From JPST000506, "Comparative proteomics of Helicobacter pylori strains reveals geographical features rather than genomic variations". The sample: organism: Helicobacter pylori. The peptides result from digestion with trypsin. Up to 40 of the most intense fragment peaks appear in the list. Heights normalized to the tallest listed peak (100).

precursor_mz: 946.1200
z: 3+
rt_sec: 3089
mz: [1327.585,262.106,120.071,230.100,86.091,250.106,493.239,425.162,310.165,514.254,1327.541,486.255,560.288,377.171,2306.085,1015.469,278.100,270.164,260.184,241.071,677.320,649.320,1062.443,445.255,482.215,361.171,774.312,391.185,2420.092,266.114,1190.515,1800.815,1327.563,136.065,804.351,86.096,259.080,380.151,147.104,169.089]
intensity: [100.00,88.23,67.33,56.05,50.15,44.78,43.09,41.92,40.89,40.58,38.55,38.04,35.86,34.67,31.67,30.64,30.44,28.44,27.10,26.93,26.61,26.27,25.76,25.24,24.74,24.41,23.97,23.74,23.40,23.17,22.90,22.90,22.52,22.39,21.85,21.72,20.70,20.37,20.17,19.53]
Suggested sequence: VGIFNYITQFVNIHQDEEDENALK, probability 0.90
Modified residues: none
Formula: C127H190N32O42
Monoisotopic mass: 2835.3715 Da
Precursor error: -11.8 ppm
Bonds covered: 7 of 23
Measured neutral mass: 2835.338 Da
Fragment matches: y11 1327.585; b5-NH3 514.254; y19 2306.085; y17++ 1015.469; b6-NH3 677.320; y9 1062.443; y20 2420.092; y10 1190.515; y15 1800.815; immonium L/I 86.096